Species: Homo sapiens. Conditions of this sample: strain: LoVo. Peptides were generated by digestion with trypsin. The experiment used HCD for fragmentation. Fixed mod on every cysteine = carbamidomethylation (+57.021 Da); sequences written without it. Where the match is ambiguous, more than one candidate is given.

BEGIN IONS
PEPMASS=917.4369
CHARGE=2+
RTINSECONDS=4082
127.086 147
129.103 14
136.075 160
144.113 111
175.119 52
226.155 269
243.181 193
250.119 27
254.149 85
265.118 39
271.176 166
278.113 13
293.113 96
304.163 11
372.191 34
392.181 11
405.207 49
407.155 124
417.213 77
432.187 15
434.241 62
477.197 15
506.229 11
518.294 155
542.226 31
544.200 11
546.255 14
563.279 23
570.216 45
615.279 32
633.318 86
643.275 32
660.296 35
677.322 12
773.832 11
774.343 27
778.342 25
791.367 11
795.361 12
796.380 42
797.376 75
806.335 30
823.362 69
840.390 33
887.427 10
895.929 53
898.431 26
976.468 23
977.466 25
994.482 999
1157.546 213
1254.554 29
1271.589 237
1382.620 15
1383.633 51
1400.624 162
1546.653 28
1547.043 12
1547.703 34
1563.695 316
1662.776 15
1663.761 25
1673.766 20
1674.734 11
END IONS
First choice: [+43.0058]-KVYENYPTYDLTER (99%)
Molecular formula: C82H120N20O28
Theoretical neutral mass: 1832.8581 Da
Precursor mass error: +0.6 ppm
Share of listed intensity explained: 79%
Bonds covered: 12 of 13
Protein match: Protein DEK (DEK, P35659)
Location: 349-362
Species: Homo sapiens
Measured neutral mass: 1832.859 Da
Matched peaks: 175.119: y1, 304.163: y2, 405.207: y3, 518.294: y4, 633.318: y5, 796.380: y6, 994.482: y8, 1157.546: y9, 1271.589: y10, 1400.624: y11, 1563.695: y12, 1662.776: y13, 271.176: b2, 434.241: b3, 563.279: b4, 677.322: b5, 840.390: b6, 976.468: y8-18, 977.466: y8-17, 1254.554: y10-17, 1382.620: y11-18, 1546.653: y12-17, 773.832: y12-17(2+), 254.149: b2-17, 417.213: b3-17, 546.255: b4-17, 660.296: b5-17, 823.362: b6-17, 144.113: a1, 243.181: a2, 250.119: int NY-28, 265.118: int TY, 278.113: int NY, 293.113: int YE, 392.181: int VYE, 407.155: int YEN, 477.197: int PTYD, 570.216: int YENY, 136.075: immonium Y